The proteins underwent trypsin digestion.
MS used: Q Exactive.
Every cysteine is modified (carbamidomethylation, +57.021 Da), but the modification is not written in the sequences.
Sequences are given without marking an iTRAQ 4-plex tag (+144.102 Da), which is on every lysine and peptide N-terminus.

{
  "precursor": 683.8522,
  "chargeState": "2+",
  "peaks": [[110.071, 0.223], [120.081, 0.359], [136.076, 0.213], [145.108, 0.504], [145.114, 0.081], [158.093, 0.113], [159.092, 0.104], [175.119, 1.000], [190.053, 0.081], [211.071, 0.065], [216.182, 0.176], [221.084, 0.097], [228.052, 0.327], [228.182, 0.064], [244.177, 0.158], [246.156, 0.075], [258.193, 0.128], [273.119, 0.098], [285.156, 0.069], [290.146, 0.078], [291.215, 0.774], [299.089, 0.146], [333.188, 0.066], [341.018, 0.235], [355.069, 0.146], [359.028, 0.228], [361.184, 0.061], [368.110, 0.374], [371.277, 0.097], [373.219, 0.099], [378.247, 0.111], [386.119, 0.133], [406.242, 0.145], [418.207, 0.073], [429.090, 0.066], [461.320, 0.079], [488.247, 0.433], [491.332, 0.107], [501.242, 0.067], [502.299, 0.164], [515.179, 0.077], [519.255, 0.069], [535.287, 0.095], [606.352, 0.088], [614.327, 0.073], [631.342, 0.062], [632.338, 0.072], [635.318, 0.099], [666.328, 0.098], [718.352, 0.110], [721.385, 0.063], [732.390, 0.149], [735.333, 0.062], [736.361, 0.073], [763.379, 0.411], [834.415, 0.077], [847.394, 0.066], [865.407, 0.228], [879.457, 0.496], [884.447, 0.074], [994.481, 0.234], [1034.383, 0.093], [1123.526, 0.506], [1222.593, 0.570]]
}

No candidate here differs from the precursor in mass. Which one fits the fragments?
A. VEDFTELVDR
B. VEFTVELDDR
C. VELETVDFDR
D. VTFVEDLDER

The answer is A, VEDFTELVDR. How many b and y ions match? 14 for A, 6 for B, 6 for C and 3 for D.

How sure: 99%
Fragment annotation: Imm-F 120.081; whole tag 145.108; y1-NH3 158.093; y1 175.119; a1 216.182; b1 244.177; y2-NH3 273.119; y2 290.146; b2 373.219; b3 488.247; y4 502.299; y5 631.342; b4 635.318; b5-H2O 718.352; y6 732.390; b5 736.361; b6-H2O 847.394; b6 865.407; y7 879.457; y8 994.481; y9 1123.526